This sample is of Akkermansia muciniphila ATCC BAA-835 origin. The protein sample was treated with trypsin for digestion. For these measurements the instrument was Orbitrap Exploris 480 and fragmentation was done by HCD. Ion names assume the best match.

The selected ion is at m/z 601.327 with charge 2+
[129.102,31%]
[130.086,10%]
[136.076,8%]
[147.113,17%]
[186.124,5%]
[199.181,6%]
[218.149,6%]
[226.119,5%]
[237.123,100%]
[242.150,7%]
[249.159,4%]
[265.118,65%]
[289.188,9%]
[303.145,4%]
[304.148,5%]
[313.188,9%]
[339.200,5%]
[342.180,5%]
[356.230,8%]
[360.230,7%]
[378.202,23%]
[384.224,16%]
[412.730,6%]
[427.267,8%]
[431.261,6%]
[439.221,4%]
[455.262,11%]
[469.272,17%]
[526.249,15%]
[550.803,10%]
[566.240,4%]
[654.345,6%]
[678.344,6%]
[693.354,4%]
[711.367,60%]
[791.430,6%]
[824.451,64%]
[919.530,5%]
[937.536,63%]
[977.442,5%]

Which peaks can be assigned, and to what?
147.113 is y_1 +K, 439.221 is y_3 +YE, 526.249 is y_4 +S, 654.345 is y_5 +K, 711.367 is y_6 +G, 824.451 is y_7 +L, 412.730 is y_7++, 937.536 is y_8 +L, 469.272 is y_8++, 550.803 is y_9++ +Y, 265.118 is b_2 +TY, 378.202 is b_3 +L, 129.102 is y_1-H2O, 130.086 is y_1-NH3, 693.354 is y_6-H2O, 919.530 is y_8-H2O, 237.123 is a_2, 186.124 is int GK, 136.076 is immonium Y

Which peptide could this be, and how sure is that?
TYLLGKSYEK
Probability correct: 0.99

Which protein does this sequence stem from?
Phospholipid/glycerol acyltransferase (Amuc_0593, B2UPF3), residues 271 to 280.

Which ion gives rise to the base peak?
The peak at m/z 237.123 comes from a_2, that is, the first 2 residues (TY), charge 1+, minus CO.

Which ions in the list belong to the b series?
b2 and b3.

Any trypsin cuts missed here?
missed=1; after K6.